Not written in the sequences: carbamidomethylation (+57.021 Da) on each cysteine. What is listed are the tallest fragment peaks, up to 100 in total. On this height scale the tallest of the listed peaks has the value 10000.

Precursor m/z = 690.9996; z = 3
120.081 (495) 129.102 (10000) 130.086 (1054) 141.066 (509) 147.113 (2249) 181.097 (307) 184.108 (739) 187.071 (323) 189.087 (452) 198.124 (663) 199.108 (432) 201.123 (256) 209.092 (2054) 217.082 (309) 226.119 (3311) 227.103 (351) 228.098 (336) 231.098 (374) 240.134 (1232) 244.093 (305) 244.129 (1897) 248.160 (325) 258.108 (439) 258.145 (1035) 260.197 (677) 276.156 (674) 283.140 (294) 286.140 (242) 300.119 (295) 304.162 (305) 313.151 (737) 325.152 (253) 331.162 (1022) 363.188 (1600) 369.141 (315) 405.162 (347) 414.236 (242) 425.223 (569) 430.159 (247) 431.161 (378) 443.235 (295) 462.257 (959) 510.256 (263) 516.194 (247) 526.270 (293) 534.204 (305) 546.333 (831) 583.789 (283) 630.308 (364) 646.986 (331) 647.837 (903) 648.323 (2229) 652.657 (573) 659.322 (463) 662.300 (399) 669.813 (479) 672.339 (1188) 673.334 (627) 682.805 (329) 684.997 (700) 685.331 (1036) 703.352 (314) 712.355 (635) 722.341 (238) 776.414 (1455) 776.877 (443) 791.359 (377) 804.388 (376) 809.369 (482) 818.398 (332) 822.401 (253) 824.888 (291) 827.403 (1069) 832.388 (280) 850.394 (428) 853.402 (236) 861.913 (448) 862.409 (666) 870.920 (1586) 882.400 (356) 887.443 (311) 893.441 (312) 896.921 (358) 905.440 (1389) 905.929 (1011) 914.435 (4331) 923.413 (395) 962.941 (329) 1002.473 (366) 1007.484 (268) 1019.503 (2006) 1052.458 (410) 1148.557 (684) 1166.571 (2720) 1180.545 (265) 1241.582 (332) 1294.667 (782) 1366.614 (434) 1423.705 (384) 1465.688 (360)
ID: no reliable match
Neutral mass: 2069.977 Da

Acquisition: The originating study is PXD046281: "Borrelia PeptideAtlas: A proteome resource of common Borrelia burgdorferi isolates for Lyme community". The sample was taken from Borreliella burgdorferi. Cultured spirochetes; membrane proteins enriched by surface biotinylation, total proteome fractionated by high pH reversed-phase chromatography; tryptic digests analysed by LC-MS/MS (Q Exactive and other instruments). Recorded for this sample: run type: fraction series; strain: B31-5A4; extract: total proteome, high pH reversed-phase fractionation; fraction: fraction 6.